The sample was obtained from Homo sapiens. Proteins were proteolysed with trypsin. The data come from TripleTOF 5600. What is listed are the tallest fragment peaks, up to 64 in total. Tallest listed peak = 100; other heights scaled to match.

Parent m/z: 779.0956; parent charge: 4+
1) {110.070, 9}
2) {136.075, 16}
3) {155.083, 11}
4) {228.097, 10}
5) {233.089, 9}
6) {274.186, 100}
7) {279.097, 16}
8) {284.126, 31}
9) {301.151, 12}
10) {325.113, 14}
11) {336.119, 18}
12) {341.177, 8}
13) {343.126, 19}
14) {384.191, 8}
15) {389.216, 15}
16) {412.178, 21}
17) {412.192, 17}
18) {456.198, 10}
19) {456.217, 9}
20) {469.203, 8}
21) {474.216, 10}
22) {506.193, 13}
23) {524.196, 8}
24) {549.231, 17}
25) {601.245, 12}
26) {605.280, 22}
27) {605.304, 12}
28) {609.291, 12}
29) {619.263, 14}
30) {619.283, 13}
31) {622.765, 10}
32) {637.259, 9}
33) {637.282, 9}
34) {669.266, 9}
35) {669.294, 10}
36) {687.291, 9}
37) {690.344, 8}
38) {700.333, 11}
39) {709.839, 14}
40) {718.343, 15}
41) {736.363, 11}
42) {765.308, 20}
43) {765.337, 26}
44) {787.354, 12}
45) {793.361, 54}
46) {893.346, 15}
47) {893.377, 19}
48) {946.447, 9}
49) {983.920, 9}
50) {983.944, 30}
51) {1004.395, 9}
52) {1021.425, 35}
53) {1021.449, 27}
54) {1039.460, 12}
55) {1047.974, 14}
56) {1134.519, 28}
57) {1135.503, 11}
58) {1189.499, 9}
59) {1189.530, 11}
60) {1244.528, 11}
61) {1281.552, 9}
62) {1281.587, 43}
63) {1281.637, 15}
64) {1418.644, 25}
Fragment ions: y2 +VR = 274.186, y3 +D = 389.216, y5 +TD = 605.280, y6 +C(cam) = 765.308, y7 +Q = 893.377, y8 +Q = 1021.425, y9 +I = 1134.519, y10 +F = 1281.587, y11 +H = 1418.644, y11 2+ = 709.839, y16 2+ = 983.944, y17 2+ +Q = 1047.974, y20 2+ +PGE = 1189.530, y20 3+ = 793.361, b2 +YD = 279.097, b3 +G = 336.119, b5 +ST = 524.196, b6 +I = 637.282, b7 +V = 736.363, y8-NH3 = 1004.395, y12-NH3 2+ = 765.337, y17-NH3 2+ = 1039.460, b5-H2O = 506.193, b6-H2O = 619.263, b7-H2O = 718.343, a6 = 609.291, int. PG = 155.083, int. PGE = 284.126, int. PGEQG = 469.203, Imm-H = 110.070, Imm-Y = 136.075
Ranking: {"YDGSTIVPGEQGAEYQHFIQQC(cam)TDDVR": "confident, 99%"}
Molecular formula: C133H197N37O48S | Precursor mass error: -9.6 ppm | Intensity explained: 63% | Backbone bonds with an ion: 16 of 26 | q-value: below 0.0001 | Source protein: Coactosin-like protein (COTL1, Q14019) | Residues: 31-57 | Stretches of unproven order: Y1-D2, S4-T5, P8-E10, G12-Q16, T23-D24, V26-R27